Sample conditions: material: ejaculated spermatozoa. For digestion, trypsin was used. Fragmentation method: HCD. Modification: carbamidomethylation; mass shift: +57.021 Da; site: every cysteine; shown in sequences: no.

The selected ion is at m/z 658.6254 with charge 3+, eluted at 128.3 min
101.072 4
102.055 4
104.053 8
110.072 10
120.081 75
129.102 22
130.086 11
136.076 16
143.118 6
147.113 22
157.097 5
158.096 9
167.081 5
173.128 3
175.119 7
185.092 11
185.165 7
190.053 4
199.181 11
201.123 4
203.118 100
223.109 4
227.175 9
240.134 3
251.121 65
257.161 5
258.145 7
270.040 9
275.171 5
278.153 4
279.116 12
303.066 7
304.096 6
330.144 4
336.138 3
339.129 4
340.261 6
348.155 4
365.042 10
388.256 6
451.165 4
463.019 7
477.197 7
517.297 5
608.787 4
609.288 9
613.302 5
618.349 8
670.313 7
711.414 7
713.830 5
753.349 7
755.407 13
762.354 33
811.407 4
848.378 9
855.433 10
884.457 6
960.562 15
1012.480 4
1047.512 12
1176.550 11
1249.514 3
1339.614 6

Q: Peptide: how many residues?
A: 16 residues.

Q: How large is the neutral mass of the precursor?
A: Taking the proton mass 1.00728 off the m/z and then multiplying by 3 gives 1972.854 Da.

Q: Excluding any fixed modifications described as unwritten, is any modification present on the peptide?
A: The answer is no.

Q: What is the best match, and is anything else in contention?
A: FMGDPSYEYEHTELQK
How sure: 99%
Other contenders: none in contention

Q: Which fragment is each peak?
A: y1 (147.113), y2 (275.171), y3 (388.256), y4 (517.297), y5 (618.349), y6 (755.407), y8 (1047.512), y9 (1176.550), y10 (1339.614), y10^2 (670.313), y11^2 (713.830), y12^2 (762.354), y14^2 (848.378), b2 (279.116), b3 (336.138), b4 (451.165), y1-H2O (129.102), y1-NH3 (130.086), y2-H2O (257.161), y2-NH3 (258.145), y12-H2O^2 (753.349), a2 (251.121), internal PS-CO (157.097), internal PS-H2O (167.081), internal PS (185.092), internal MGD (304.096), internal PSY-H2O (330.144), internal PSY (348.155), internal PSYE (477.197), Q immonium (101.072), E immonium (102.055), M immonium (104.053), H immonium (110.072), F immonium (120.081), Y immonium (136.076)

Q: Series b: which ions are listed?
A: b2, b3 and b4.

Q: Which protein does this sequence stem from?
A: Radial spoke head protein 9 homolog (RSPH9, Q9H1X1), residues 103 to 118.

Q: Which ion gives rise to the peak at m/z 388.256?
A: m/z 388.256 is assigned as y3, that is, the last 3 residues (LQK), charge 1+.